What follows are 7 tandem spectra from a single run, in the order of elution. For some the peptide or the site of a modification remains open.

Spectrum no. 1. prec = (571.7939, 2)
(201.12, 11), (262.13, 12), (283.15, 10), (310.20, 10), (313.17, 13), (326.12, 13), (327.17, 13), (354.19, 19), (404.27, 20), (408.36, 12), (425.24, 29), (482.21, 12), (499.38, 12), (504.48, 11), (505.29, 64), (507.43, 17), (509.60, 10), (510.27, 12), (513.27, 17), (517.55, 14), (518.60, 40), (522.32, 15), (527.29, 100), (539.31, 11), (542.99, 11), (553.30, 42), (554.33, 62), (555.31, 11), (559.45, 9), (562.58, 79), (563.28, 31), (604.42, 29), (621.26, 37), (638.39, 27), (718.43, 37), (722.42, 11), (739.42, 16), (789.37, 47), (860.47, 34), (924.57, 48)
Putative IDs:
  GPQAANVTK[Carbamidomethyl]EA (prob. 70%)
  GPQAANVTKE[Carbamidomethyl]A (prob. 5%)
Precursor neutral mass: 1141.573 Da
Ion assignments (first sequence):
m/z 527.29: b10²⁺
m/z 562.58: prec-H2O²⁺
m/z 505.29: y4
m/z 924.57: b9
m/z 789.37: y7
m/z 718.43: y6
m/z 860.47: y8
m/z 604.42: y5
m/z 425.24: b5
m/z 638.39: b7
m/z 404.27: y3
m/z 354.19: b4
m/z 739.42: b8
m/z 522.32: b6-NH3
m/z 201.12: y2-H2O
m/z 722.42: b8-NH3
m/z 539.31: b6
m/z 283.15: b3

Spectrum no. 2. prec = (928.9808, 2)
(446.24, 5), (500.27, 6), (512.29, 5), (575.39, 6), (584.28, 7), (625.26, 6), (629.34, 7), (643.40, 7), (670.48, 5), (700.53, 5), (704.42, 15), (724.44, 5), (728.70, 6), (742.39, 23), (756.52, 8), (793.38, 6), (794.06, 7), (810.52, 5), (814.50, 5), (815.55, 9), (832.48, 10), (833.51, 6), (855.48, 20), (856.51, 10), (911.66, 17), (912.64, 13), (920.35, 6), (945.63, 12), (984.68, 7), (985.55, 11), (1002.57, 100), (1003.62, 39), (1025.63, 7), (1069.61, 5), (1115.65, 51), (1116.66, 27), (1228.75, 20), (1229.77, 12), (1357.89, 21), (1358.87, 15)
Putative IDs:
  VGDEVEIIGLQEENK[Carbamidomethyl]K (prob. 40%)
  VGDEVEIIGLQEE[Carbamidomethyl]NKK (prob. 20%)
  VGDEVEIIGLQE[Carbamidomethyl]ENKK (prob. 5%)
Precursor neutral mass: 1855.947 Da
Ion assignments (first sequence):
m/z 1002.57: y8
m/z 1115.65: y9
m/z 1003.62: y8 M+1
m/z 1116.66: y9 M+1
m/z 742.39: b7
m/z 1357.89: y11
m/z 1228.75: y10
m/z 855.48: b8
m/z 1358.87: y11 M+1
m/z 704.42: y5
m/z 1229.77: y10 M+1
m/z 945.63: y7
m/z 985.55: y8-NH3
m/z 856.51: b8 M+1
m/z 832.48: y6
m/z 984.68: y8-H2O
m/z 629.34: b6
m/z 1025.63: b10
m/z 833.51: y6 M+1
m/z 500.27: b5
m/z 575.39: y4
m/z 793.38: y13²⁺
m/z 446.24: y3
m/z 814.50: y6-H2O
m/z 670.48: y11-H2O²⁺
m/z 724.44: b7-H2O

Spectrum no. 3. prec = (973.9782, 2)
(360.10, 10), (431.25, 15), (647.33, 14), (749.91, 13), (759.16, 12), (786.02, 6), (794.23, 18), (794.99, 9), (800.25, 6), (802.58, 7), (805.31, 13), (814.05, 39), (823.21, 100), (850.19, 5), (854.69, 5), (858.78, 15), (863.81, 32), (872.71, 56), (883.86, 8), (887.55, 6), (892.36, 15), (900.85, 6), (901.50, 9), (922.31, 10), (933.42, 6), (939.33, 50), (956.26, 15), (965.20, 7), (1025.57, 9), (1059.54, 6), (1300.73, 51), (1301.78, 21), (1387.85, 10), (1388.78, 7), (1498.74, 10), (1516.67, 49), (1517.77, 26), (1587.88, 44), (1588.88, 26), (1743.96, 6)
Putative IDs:
  SGTLTYEAVHQLSEAGVGQ (prob. 99%)
Elemental formula: C83H131N23O31
Monoisotopic mass: 1945.9381 Da
Source protein: Succinate--CoA ligase [ADP-forming] subunit alpha (sucD, P80865)
Organism: Bacillus subtilis
Precursor neutral mass: 1945.942 Da
Ion assignments:
m/z 823.21: b8 or b16²⁺
m/z 872.71: b17²⁺
m/z 1300.73: b12
m/z 1516.67: b14
m/z 1587.88: b15
m/z 814.05: b16-H2O²⁺
m/z 1517.77: b14 M+1
m/z 1301.78: b12 M+1
m/z 431.25: y5
m/z 647.33: y7
m/z 805.31: b8-H2O
m/z 749.91: b14-H2O²⁺
m/z 759.16: b14²⁺
m/z 1387.85: b13
m/z 922.31: b9
m/z 1498.74: b14-H2O
m/z 360.10: y4
m/z 1025.57: y10
m/z 1388.78: b13 M+1
m/z 965.20: prec-H2O²⁺
m/z 1743.96: b17
m/z 1059.54: b10
m/z 900.85: b18²⁺

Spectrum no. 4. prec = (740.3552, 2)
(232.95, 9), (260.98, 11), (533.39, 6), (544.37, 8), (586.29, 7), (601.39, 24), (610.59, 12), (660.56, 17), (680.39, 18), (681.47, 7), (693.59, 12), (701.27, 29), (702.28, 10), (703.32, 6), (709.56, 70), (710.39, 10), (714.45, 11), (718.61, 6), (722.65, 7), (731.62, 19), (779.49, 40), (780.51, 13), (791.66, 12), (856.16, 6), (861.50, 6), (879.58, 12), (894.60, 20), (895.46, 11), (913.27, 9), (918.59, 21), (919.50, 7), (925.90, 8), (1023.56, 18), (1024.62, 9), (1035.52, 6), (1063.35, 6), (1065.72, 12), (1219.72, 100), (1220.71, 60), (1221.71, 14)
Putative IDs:
  EGEVFGFLGPN[Deamidated]GAGK (prob. 65%)
Precursor neutral mass: 1478.696 Da
Ion assignments:
m/z 601.39: y7 or b6-H2O
m/z 918.59: y10
m/z 731.62: prec-H2O²⁺
m/z 1065.72: y11
m/z 879.58: b8
m/z 714.45: y8
m/z 919.50: y10 M+1
m/z 533.39: y11²⁺

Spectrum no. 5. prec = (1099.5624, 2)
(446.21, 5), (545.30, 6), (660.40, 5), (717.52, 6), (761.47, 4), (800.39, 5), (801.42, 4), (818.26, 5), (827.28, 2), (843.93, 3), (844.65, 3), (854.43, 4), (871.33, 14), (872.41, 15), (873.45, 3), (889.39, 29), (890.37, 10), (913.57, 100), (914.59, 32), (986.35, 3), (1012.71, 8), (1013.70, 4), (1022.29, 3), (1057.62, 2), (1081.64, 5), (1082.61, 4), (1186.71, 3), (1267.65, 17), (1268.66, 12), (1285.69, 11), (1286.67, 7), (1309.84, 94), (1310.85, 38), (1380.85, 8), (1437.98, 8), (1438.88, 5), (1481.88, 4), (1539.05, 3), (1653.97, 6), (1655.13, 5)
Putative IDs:
  [Carbamidomethyl]-GMEAVDTGAPISVPVGDVTLGR (prob. 45%)
  GME[Carbamidomethyl]AVDTGAPISVPVGDVTLGR (prob. 10%)
  GM[Carbamidomethyl]EAVDTGAPISVPVGDVTLGR (prob. 5%)
Precursor neutral mass: 2197.110 Da
Ion assignments (first sequence):
m/z 913.57: y9
m/z 1309.84: y13
m/z 1310.85: y13 M+1
m/z 914.59: y9 M+1
m/z 889.39: b9
m/z 1267.65: b13-H2O
m/z 872.41: b9-NH3
m/z 871.33: b9-H2O
m/z 1268.66: b13-H2O M+1
m/z 1285.69: b13
m/z 890.37: b9 M+1
m/z 1012.71: y10
m/z 1380.85: y14
m/z 1437.98: y15
m/z 1286.67: b13 M+1
m/z 717.52: y7
m/z 818.26: b8
m/z 1438.88: y15 M+1
m/z 800.39: b8-H2O
m/z 446.21: b4
m/z 761.47: b7
m/z 1481.88: b15
m/z 1013.70: y10 M+1
m/z 1539.05: y16
m/z 873.45: b9-NH3 M+1
m/z 1186.71: b12
m/z 986.35: b10

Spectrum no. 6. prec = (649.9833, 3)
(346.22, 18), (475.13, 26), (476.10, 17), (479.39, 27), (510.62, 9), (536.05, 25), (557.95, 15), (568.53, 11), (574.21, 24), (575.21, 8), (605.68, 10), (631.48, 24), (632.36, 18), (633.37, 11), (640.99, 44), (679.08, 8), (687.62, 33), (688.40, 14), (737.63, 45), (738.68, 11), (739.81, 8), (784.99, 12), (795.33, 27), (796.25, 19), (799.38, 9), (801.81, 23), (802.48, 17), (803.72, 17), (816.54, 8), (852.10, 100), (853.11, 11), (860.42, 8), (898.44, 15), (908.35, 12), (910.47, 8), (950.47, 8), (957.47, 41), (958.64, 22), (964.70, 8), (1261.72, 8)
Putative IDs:
  [Delta:H(2)C(2)]-SLEEGQEVSFEIVEGNR (prob. 35%)
Precursor neutral mass: 1946.928 Da
Ion assignments:
m/z 737.63: b13²⁺
m/z 687.62: y6 or b12²⁺
m/z 475.13: y4
m/z 574.21: y5
m/z 801.81: b14²⁺
m/z 346.22: y3
m/z 557.95: b10-H2O²⁺
m/z 898.44: b8
m/z 799.38: b7
m/z 575.21: y5 M+1
m/z 1261.72: b11
m/z 679.08: b12-H2O²⁺
m/z 816.54: y7

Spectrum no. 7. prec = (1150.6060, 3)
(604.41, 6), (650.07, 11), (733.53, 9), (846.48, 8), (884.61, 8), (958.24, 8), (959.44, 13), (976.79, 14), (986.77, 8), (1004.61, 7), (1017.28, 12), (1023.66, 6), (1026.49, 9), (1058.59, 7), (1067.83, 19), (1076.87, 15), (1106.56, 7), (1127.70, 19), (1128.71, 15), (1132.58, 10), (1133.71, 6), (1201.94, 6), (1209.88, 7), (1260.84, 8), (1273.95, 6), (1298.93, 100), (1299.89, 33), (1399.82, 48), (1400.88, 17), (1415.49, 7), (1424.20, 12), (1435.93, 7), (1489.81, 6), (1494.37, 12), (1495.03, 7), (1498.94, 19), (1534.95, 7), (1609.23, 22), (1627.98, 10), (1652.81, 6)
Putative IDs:
  EYAVVNLDKLN[Deamidated]GFAEGTEVTPELLLETGVISK (prob. 75%)
Precursor neutral mass: 3448.796 Da
Ion assignments:
m/z 1298.93: y12
m/z 1399.82: y13
m/z 1299.89: y12 M+1
m/z 1609.23: b30²⁺
m/z 1127.70: b10-H2O
m/z 1498.94: y14
m/z 1400.88: y13 M+1
m/z 1128.71: b10-H2O M+1
m/z 1076.87: b20²⁺
m/z 976.79: b18²⁺
m/z 959.44: y9
m/z 1017.28: b19-H2O²⁺
m/z 1424.20: b26²⁺
m/z 650.07: y12²⁺
m/z 1627.98: y15
m/z 1026.49: b19²⁺
m/z 733.53: y7
m/z 884.61: y17-H2O²⁺
m/z 846.48: y8
m/z 1260.84: b11
m/z 958.24: y18²⁺
m/z 1209.88: y23²⁺
m/z 1534.95: y29-H2O²⁺
m/z 1435.93: y27-H2O²⁺
m/z 1004.61: a9
m/z 1273.95: y24²⁺
m/z 1201.94: y11
m/z 604.41: y6

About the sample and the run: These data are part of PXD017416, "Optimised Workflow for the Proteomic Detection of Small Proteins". Taxon: Bacillus subtilis subsp. subtilis str. 168. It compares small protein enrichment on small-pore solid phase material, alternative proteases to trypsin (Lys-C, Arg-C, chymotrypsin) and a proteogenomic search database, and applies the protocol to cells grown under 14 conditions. Sample details: strain: 168 trp+; material: cells; extract: trypsin digest; method: LTQ Orbitrap Elite, CID. Digestion of the proteins employed trypsin. Peptides were fragmented with CID. Expect fragment mass errors of up to 0.5 m/z.